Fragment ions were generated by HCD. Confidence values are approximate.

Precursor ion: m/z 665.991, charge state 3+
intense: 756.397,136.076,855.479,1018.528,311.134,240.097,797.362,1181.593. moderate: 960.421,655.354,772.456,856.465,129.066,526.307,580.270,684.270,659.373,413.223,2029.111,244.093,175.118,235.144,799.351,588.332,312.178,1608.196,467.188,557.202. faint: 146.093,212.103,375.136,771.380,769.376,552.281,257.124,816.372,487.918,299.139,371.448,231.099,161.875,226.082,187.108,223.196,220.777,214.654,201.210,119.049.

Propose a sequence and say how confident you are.
* QQAMDQLYYVTELTHR	0.99

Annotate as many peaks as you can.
{"175.118": "y_1", "312.178": "y_2", "413.223": "y_3", "526.307": "y_4", "655.354": "y_5", "756.397": "y_6", "1018.528": "y_8", "1181.593": "y_9", "769.376": "y_12++", "257.124": "b_2", "240.097": "b_2-NH3", "311.134": "b_3-NH3", "557.202": "b_5-NH3", "684.270": "b_6-H2O", "797.362": "b_7-H2O", "960.421": "b_8-H2O", "244.093": "int(DQ)", "136.076": "imm. Y"}

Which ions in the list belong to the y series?
y1, y2, y3, y4, y5, y6, y8, y9 and y12.

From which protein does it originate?
Guanylate-binding protein 1 (GBP1, P32455), residues 136 to 151 (not unique: other genes encoding it, 1).